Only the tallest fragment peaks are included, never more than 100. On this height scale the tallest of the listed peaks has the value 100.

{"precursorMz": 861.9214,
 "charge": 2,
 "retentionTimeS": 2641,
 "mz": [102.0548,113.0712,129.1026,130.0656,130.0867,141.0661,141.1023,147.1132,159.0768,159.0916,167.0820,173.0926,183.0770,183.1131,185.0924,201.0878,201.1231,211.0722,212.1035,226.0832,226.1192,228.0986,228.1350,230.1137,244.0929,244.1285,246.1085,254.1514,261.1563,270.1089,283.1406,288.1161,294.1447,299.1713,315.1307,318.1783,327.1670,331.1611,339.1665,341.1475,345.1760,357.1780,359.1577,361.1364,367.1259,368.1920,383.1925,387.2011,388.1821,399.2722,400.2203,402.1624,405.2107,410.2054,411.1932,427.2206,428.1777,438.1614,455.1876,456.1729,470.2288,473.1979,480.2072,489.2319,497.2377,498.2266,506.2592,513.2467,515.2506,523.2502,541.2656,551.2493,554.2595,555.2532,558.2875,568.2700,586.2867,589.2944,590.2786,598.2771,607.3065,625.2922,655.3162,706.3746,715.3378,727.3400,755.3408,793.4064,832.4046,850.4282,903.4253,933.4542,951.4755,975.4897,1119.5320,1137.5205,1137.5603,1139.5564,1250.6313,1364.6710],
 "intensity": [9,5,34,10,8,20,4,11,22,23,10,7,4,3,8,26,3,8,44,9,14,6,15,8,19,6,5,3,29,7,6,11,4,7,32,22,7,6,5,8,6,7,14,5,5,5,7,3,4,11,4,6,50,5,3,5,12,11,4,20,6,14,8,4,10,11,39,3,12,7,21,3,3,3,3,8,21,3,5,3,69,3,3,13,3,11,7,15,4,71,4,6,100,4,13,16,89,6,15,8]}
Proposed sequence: ASAENLWTGSVTTSGNK (0.99)
Mods: none
Theoretical neutral mass: 1721.8220 Da
Precursor mass error: +3.6 ppm
From protein: OmpA-like domain-containing protein (HMPREF9195_00885, A0AA87NSX2)
Order taken from the database: A1-S2
Peak assignments: [(102.0548, "imm. E"), (129.1026, "y1-H2O"), (130.0867, "y1-NH3"), (141.0661, "b2-H2O"), (147.1132, "y1"), (159.0768, "b2"), (159.0916, "imm. W"), (173.0926, "internal AE-CO"), (183.0770, "internal AE-H2O"), (183.1131, "internal VT-H2O"), (201.0878, "internal AE"), (201.1231, "internal VT"), (212.1035, "b3-H2O"), (226.0832, "internal EN-H2O"), (228.0986, "internal TGS-H2O"), (228.1350, "internal NL"), (230.1137, "b3"), (244.0929, "internal EN"), (244.1285, "y2-NH3"), (246.1085, "internal TGS"), (261.1563, "y2"), (315.1307, "internal AEN"), (318.1783, "y3"), (331.1611, "a4"), (339.1665, "internal ENL-H2O"), (341.1475, "b4-H2O"), (345.1760, "internal TGSV"), (357.1780, "internal ENL"), (359.1577, "b4"), (387.2011, "y4-H2O"), (388.1821, "y4-NH3"), (402.1624, "internal SAEN"), (405.2107, "y4"), (455.1876, "b5-H2O"), (456.1729, "b5-NH3"), (473.1979, "b5"), (489.2319, "y5-NH3"), (506.2592, "y5"), (558.2875, "a6"), (568.2700, "b6-H2O"), (586.2867, "b6"), (589.2944, "y6-H2O"), (590.2786, "y6-NH3"), (607.3065, "y6"), (706.3746, "y7"), (755.3408, "b7-NH3"), (793.4064, "y8"), (850.4282, "y9"), (951.4755, "y10"), (1137.5603, "y11"), (1250.6313, "y12")]

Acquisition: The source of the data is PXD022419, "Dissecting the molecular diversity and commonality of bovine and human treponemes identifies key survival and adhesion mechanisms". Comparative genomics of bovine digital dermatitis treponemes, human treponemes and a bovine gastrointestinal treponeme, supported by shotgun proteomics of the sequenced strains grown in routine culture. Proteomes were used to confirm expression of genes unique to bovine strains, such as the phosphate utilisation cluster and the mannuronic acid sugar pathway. Sample details: material: cell pellet. The proteins underwent trypsin digestion. MS instrument: Q Exactive.